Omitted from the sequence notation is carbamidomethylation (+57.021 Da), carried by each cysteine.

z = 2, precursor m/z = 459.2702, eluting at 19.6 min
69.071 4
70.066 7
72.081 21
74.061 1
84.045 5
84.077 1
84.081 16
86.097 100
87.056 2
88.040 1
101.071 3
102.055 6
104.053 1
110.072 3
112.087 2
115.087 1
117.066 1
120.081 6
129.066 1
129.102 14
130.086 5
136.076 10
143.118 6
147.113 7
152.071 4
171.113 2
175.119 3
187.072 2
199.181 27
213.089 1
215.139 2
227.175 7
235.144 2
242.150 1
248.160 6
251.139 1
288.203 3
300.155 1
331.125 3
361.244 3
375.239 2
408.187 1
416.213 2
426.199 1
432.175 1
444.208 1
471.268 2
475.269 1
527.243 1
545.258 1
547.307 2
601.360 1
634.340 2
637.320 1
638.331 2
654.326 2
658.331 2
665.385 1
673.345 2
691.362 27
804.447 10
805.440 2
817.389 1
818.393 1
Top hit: ILGSGELTK, 99%
Mods: none
Molecular formula: C40H72N10O14
Calculated monoisotopic mass: 916.5229 Da
Precursor mass error: +3.2 ppm
Explained intensity: 71%
Bonds covered: 7 of 8
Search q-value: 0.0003
Source protein: Large ribosomal subunit protein uL15 (rplO, B0MGV6)
Residues: 112-120
Organism: Anaerostipes caccae
Order not fixed by the main ion series: G5-E6
What each peak is: 147.113 [y1], 248.160 [y2], 361.244 [y3], 547.307 [y5], 634.340 [y6], 691.362 [y7], 804.447 [y8], 227.175 [b2], 129.102 [y1-H2O], 130.086 [y1-NH3], 673.345 [y7-H2O], 199.181 [a2], 143.118 [internal LG-CO], 171.113 [internal LG], 187.072 [internal GE], 215.139 [internal LT], 300.155 [internal GEL], 331.125 [internal GSGE], 74.061 [immonium T], 84.045 [immonium E-H2O], 84.081 [immonium K-NH3], 86.097 [immonium L/I], 102.055 [immonium E]

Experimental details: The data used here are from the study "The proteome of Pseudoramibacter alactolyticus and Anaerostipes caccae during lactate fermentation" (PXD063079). The study covers Anaerostipes caccae and Pseudoramibacter alactolyticus. Recorded for this sample: material: cells; time: mid-exponential phase. Digestion of the proteins employed trypsin. The mass spectrometer used was Q Exactive, with HCD as the fragmentation method.